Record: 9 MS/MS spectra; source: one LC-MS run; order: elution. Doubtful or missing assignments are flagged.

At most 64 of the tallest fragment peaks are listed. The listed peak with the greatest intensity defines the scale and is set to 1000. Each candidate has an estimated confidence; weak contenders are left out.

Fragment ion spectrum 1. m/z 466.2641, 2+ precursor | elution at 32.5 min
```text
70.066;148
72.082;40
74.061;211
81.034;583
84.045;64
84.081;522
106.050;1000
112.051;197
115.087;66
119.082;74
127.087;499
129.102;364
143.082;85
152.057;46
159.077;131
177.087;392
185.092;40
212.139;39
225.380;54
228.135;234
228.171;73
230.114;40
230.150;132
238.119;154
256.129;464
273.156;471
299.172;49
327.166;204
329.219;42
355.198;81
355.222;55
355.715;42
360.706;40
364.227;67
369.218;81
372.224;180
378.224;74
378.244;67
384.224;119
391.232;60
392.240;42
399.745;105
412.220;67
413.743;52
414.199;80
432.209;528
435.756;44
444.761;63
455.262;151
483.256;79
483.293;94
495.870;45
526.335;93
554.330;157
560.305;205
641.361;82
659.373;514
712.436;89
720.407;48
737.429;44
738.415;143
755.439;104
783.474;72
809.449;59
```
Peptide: no reliable match
Precursor neutral mass: 930.514 Da

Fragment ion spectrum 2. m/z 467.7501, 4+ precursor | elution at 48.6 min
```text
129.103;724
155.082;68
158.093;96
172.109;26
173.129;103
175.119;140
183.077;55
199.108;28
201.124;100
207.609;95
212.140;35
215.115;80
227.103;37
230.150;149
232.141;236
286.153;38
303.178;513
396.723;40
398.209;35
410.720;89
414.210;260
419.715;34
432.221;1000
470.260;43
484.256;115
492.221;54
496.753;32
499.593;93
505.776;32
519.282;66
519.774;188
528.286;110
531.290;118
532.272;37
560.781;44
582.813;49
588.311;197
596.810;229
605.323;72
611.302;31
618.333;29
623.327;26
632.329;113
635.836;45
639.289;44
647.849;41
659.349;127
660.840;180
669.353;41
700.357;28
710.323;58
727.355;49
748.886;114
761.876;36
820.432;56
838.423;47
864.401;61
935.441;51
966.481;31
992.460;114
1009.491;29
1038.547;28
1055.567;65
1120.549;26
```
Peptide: VTKPEAGHFAK(+43.01)AGVEAGR (prob. 0.90)
Explained intensity: 66%; Backbone bonds with an ion: 11 of 17; Precursor neutral mass: 1866.971 Da
Matched peaks: 158.09 is y1-NH3, 173.13 is a2, 175.12 is y1, 199.11 is int. PE-CO, 201.12 is b2, 207.61 is y4-H2O 2+, 212.14 is int. TK-H2O, 215.12 is y2-NH3, 227.10 is int. PE, 230.15 is int. TK, 232.14 is y2, 286.15 is y3-NH3, 303.18 is y3, 410.72 is b8 2+, 414.21 is y4-H2O, 432.22 is y4, 484.26 is b9 2+, 492.22 is int. PEAGH, 519.77 is b10 2+, 531.29 is y5, 588.31 is y6, 596.81 is b11-NH3 2+, 605.32 is b11 2+, 632.33 is b12-NH3 2+, 639.29 is int. PEAGHF, 659.35 is y7, 660.84 is b13-NH3 2+, 669.35 is b13 2+, 761.88 is y15-NH3 2+, 820.43 is b8, 1038.55 is b10

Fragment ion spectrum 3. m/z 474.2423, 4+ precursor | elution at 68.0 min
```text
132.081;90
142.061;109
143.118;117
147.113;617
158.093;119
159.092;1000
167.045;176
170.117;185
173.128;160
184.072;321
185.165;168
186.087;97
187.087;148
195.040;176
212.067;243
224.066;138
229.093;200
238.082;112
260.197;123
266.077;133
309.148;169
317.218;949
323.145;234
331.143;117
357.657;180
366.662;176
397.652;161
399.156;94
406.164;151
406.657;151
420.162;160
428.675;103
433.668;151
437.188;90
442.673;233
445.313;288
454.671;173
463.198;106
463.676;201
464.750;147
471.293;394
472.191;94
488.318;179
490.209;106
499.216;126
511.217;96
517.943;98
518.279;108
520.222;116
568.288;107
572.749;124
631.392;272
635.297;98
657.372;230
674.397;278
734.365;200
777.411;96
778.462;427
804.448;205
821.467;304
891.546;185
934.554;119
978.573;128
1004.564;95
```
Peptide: NNAGGHANHSLFWK(+43.01)GLK (prob. 0.85)
Explained intensity: 43%; Backbone bonds with an ion: 9 of 16; Precursor neutral mass: 1892.940 Da
Matched peaks: 147.11 is y1, 158.09 is int. NA-CO, 159.09 is Imm-W, 186.09 is int. NA, 212.07 is b2-NH3, 229.09 is b2, 260.20 is y2, 317.22 is y3, 323.15 is int. HAN, 428.68 is b9-NH3 2+, 437.19 is b9 2+, 471.29 is y4-NH3, 472.19 is b10-NH3 2+, 488.32 is y4, 657.37 is y5-NH3, 674.40 is y5, 821.47 is y6, 934.55 is y7, 1004.56 is y8-NH3

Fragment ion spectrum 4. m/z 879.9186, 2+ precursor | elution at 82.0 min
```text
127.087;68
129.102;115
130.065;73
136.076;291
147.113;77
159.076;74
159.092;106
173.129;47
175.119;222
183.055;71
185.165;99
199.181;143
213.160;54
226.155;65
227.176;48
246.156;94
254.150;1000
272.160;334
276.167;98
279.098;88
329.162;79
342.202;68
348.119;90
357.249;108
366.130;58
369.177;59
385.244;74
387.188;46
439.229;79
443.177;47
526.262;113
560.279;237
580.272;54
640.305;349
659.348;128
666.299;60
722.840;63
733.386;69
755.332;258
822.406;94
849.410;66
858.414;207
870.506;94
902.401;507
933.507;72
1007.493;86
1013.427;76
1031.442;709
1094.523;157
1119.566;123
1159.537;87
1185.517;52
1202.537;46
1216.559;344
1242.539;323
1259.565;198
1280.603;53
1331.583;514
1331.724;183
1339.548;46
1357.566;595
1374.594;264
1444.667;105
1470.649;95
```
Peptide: GTLIDGK(+43.01)EFDNSYTR (prob. 0.90)
Explained intensity: 63%; Backbone bonds with an ion: 13 of 14; Precursor neutral mass: 1757.823 Da
Matched peaks: 136.08 is Imm-Y, 159.08 is b2, 175.12 is y1, 199.18 is int. LI-CO, 227.18 is int. LI, 254.15 is b3-H2O, 272.16 is b3, 276.17 is y2, 342.20 is int. LID, 357.25 is a4, 385.24 is b4, 439.23 is y3, 526.26 is y4, 640.31 is y5, 755.33 is y6, 902.40 is y7, 1013.43 is y8-H2O, 1031.44 is y8, 1185.52 is y9-NH3, 1202.54 is y9, 1216.56 is b11-NH3, 1242.54 is y10-NH3, 1259.57 is y10, 1357.57 is y11-NH3, 1374.59 is y11, 1470.65 is y12-NH3

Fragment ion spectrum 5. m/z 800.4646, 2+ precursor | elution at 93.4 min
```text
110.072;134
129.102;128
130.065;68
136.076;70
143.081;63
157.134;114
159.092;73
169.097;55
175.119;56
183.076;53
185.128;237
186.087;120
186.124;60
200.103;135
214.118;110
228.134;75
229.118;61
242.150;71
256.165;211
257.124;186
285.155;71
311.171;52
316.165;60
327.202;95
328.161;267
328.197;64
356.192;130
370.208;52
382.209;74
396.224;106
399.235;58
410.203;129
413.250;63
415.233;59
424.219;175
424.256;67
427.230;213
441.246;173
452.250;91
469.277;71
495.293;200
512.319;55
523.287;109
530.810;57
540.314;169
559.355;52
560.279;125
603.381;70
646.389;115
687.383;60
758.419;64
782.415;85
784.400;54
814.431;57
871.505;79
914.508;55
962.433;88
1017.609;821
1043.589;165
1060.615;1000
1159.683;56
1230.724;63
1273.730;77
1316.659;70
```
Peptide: IAAANVPAFVSGK(+43.01)ALK (prob. 0.40)
Precursor neutral mass: 1598.915 Da
Matched peaks: 129.10 is y1-H2O, 157.13 is a2, 185.13 is b2, 214.12 is int. AAA, 256.17 is b3, 257.12 is int. AAN, 285.16 is int. ANV, 311.17 is int. NVP, 316.17 is int. PAF, 327.20 is b4, 328.16 is int. AAAN, 356.19 is int. AANV, 382.21 is int. ANVP, 413.25 is a5, 415.23 is int. VPAF, 424.22 is b5-NH3, 441.25 is b5, 512.32 is a6, 523.29 is b6-NH3, 530.81 is y10 2+, 540.31 is b6, 559.36 is y5, 646.39 is y6, 1043.59 is y10-NH3, 1060.62 is y10, 1159.68 is y11, 1273.73 is y12

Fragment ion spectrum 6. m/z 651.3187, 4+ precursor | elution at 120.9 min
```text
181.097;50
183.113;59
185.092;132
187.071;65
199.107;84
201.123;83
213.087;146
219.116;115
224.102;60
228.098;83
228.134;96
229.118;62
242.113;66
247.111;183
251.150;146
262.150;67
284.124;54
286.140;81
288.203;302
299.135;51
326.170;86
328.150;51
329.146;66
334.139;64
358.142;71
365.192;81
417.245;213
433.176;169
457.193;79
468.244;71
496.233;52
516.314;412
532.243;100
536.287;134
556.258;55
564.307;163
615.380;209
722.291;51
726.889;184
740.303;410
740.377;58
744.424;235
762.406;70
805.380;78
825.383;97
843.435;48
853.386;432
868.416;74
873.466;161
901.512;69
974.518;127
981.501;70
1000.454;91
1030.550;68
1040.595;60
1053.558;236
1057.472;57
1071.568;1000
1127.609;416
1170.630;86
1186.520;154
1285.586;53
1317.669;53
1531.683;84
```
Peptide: LHNMEELFGEVMVPTEEVVEIR with an M+2 precursor (prob. 0.70) / LHN(+0.98)MEELFGEVMVPTEEVVEIR with an M+1 precursor (prob. 0.20)
Deamidation and a 13C precursor both add about 1 Da.
Precursor neutral mass: 2601.246 Da (M+2 peak)
Matched peaks for the leading candidate: 181.10 is int. PT-H2O, 187.07 is int. GE, 199.11 is int. PT, 201.12 is int. EV-CO, 229.12 is int. EV, 251.15 is b2, 286.14 is int. GEV, 288.20 is y2, 328.15 is int. PTE, 334.14 is int. FGE, 365.19 is b3, 417.25 is y3, 457.19 is int. PTEE, 496.23 is b4, 516.31 is y4, 536.29 is y9 2+, 556.26 is int. PTEEV, 615.38 is y5, 744.42 is y6, 873.47 is y7, 974.52 is y8, 1053.56 is y9-H2O, 1071.57 is y9, 1170.63 is y10

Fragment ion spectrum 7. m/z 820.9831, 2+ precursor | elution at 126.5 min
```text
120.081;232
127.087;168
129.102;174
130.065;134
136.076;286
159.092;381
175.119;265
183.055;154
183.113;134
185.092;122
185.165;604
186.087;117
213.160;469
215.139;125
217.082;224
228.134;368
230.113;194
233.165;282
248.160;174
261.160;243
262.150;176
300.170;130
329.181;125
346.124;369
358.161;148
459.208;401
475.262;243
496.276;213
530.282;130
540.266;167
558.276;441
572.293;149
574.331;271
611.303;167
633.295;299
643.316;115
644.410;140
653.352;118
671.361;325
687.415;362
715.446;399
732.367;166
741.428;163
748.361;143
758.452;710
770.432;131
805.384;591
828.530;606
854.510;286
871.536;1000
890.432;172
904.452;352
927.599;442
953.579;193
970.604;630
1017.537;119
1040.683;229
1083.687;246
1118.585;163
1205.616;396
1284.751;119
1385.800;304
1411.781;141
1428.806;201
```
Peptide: LVTDELVIALVK(+43.01)ER (prob. 0.90)
Explained intensity: 48%; Backbone bonds with an ion: 9 of 13; Precursor neutral mass: 1639.952 Da
Matched peaks: 175.12 is y1, 185.17 is a2, 213.16 is b2, 217.08 is int. TD, 346.12 is int. TDE, 358.16 is int. DEL, 459.21 is int. TDEL, 475.26 is y3, 530.28 is a5, 540.27 is b5-H2O, 558.28 is b5, 574.33 is y4, 653.35 is b6-H2O, 671.36 is b6, 687.42 is y5, 741.43 is y6-NH3, 758.45 is y6, 770.43 is b7, 854.51 is y7-NH3, 871.54 is y7, 953.58 is y8-NH3, 970.60 is y8, 1083.69 is y9, 1411.78 is y12-NH3, 1428.81 is y12

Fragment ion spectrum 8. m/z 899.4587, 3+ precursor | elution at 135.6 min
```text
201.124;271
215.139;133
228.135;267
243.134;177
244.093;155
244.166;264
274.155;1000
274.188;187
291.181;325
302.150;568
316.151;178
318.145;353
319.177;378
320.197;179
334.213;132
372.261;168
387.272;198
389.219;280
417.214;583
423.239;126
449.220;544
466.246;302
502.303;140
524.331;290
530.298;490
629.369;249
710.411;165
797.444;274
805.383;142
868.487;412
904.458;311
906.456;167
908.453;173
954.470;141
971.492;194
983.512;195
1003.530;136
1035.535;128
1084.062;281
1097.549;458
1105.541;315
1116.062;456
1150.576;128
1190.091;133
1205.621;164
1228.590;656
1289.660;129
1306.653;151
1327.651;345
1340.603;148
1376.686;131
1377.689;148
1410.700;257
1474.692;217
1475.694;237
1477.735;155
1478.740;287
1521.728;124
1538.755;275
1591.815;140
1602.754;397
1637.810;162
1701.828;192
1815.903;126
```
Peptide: K(+43.01)FFPGYVLVQM(+15.99)VMNDASWHLVR (prob. 0.90)
Explained intensity: 58%; Backbone bonds with an ion: 15 of 21; Precursor neutral mass: 2695.354 Da
Matched peaks: 228.14 is int. VQ, 274.19 is y2, 291.18 is a2, 302.15 is b2-NH3, 318.15 is int. PGY, 319.18 is b2, 387.27 is y3, 417.21 is int. PGYV, 449.22 is b3-NH3, 466.25 is b3, 524.33 is y4, 530.30 is int. PGYVL, 629.37 is int. PGYVLV, 710.41 is y5, 797.44 is y6, 868.49 is y7, 983.51 is y8, 1084.06 is y19-CH4SO 2+, 1097.55 is y9, 1116.06 is y19 2+, 1228.59 is y10, 1327.65 is y11, 1410.70 is y12-CH4SO, 1474.69 is y12, 1475.69 is y12 isotope, 1538.76 is y13-CH4SO, 1602.75 is y13, 1701.83 is y14

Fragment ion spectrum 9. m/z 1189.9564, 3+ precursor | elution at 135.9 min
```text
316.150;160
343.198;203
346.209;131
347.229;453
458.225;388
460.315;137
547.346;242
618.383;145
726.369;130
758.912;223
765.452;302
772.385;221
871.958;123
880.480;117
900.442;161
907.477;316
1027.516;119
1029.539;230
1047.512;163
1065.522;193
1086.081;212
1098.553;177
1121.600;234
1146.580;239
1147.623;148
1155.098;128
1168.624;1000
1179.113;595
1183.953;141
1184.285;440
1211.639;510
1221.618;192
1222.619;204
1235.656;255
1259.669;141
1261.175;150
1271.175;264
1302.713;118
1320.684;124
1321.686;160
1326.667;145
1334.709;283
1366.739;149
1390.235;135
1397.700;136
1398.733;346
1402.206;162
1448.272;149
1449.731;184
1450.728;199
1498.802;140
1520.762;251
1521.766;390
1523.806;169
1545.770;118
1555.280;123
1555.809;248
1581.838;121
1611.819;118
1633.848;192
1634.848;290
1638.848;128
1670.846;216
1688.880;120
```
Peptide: no reliable match
Precursor neutral mass: 3566.847 Da

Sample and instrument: Protein cleavage by trypsin. Precursors were fragmented using HCD; instrument: Q Exactive HF.